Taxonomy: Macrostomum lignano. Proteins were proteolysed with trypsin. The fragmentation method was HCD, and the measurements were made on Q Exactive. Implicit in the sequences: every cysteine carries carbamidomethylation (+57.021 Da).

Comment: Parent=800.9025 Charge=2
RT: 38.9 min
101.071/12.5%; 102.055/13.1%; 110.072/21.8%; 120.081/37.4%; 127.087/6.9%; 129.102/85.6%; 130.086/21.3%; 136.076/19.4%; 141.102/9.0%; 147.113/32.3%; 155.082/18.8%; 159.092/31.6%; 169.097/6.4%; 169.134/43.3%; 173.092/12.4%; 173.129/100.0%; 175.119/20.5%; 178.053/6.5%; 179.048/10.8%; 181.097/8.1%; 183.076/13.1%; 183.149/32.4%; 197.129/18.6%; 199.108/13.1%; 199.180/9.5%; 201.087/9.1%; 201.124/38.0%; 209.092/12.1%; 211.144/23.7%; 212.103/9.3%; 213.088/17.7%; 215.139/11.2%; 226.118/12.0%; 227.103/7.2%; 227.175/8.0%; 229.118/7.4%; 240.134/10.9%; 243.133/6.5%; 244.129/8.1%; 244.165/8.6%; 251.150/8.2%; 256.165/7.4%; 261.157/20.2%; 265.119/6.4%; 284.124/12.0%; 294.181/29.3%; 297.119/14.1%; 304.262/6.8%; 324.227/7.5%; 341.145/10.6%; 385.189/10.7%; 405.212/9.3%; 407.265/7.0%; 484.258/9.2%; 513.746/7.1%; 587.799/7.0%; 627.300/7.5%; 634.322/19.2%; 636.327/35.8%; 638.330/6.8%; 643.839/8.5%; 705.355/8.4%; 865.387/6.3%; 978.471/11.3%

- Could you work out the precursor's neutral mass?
  1599.790 Da. Working: subtract the proton mass 1.00728 from the m/z, then multiply by 2.

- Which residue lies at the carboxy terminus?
  Lysine, K.

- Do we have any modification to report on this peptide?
  No, there is none to report.

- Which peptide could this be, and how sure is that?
  TVEPPVICAPNEFK
P(correct): 99%

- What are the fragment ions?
  imm. E	102.055
imm. F	120.081
y1-H2O	129.102
y1-NH3	130.086
y1	147.113
a2	173.129
b2	201.124
y2	294.181
int PNE	341.145
y3-H2O	405.212
int PPVI	407.265
y10++	587.799
y5	634.322
y11++	636.327
int PPVICA	638.330
y6	705.355
y7	865.387
y8	978.471

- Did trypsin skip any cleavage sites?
  No, none.

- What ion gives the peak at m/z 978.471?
  That peak, m/z 978.471, is y8: the last 8 residues (ICAPNEFK), charge 1+.

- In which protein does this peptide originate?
  CUB domain-containing protein (BOX15_Mlig009601g1, A0A267ER47), residues 153 to 166 (shared; other genes: 1).